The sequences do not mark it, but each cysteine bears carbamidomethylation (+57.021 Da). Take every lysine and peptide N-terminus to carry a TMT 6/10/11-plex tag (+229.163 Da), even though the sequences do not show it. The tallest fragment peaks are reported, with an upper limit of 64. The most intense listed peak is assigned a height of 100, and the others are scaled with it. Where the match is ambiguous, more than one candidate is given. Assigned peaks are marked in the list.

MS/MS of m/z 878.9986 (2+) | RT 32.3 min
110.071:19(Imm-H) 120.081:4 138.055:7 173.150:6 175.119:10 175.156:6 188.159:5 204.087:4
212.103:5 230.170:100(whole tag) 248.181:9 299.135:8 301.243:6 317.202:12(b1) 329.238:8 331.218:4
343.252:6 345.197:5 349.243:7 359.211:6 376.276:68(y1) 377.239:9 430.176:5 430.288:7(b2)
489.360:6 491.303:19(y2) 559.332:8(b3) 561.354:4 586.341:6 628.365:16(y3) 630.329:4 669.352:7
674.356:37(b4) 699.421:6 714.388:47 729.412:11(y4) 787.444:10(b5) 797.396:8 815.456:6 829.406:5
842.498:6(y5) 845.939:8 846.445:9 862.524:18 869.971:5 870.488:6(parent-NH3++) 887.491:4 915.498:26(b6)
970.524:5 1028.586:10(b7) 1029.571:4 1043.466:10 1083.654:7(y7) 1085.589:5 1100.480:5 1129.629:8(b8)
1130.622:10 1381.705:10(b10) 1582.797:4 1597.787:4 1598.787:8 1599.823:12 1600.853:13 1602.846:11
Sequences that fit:
1. SLEDLQLTHN[+0.9840]K: high, 99%
Molecular formula: C71[13C]8H131N17[15N]2O25; Precursor mass error: +3.1 ppm; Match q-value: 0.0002; Taxon: Homo sapiens; Neutral mass: 1755.983 Da

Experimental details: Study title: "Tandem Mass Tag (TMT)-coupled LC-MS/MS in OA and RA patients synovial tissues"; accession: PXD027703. Taxonomy: Homo sapiens. Experimental condition: run type: fraction series; material: synovial tissue; mixed groups: rheumatoid arthritis pools and osteoarthritis pools; extract: high pH reversed-phase peptide fraction. Cleavage enzyme: trypsin. Instrument and fragmentation method: Q Exactive, HCD.